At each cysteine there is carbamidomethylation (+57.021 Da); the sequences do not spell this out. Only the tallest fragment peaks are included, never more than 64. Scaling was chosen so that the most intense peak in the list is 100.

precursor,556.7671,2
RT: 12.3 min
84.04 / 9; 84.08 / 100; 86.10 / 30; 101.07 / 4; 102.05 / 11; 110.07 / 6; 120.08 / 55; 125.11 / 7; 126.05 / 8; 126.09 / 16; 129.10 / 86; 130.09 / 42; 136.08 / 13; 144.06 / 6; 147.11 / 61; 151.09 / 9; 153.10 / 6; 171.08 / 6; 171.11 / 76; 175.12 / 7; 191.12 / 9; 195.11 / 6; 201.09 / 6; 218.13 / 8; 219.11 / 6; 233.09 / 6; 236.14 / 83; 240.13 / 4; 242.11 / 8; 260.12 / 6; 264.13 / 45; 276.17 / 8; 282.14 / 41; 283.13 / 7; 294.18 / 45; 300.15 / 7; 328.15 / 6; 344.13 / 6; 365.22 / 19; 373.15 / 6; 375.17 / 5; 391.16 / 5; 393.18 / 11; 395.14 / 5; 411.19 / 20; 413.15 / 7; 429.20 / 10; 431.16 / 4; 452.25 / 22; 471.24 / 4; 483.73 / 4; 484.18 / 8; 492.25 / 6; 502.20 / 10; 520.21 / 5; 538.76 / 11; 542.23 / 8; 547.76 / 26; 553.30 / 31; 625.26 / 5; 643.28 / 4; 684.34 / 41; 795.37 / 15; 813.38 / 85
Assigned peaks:
147.11,y1 +K
294.18,y2 +F
365.22,y3 +A
452.25,y4 +S
553.30,y5 +T
684.34,y6 +M
813.38,y7 +E
471.24,y8++ +K
300.15,b2 +(ac)-EK
429.20,b3 +E
129.10,y1-H2O
130.09,y1-NH3
276.17,y2-H2O
795.37,y7-H2O
282.14,b2-H2O
283.13,b2-NH3
411.19,b3-H2O
542.23,b4-H2O
643.28,b5-H2O
144.06,a1
547.76,precursor-H2O++
191.12,int(AF-CO)
219.11,int(AF)
233.09,int(MT)
242.11,int(TSA-H2O)
260.12,int(TSA)
391.16,int(MTSA)
84.04,E-H2O immonium
84.08,K-NH3 immonium
102.05,E immonium
120.08,F immonium
Candidate sequences:
* (ac)-EKEMTSAFK | 0.90
Calculated mass: 1111.5220 Da
Share of listed intensity explained: 65%
Cleavages seen: 8 of 8
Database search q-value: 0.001
From protein: Methylcrotonoyl-CoA carboxylase subunit alpha, mitochondrial (Mccc1, Q99MR8)
Species: Mus musculus
Order not fixed by the main ion series: none

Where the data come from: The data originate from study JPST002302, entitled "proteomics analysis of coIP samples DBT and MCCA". The sample analysed here came from Mus musculus. Sample conditions: genotype: wild type; treatment: anti-MCCA antibody pull-down. The proteins underwent trypsin digestion. These are HCD spectra acquired on Q Exactive.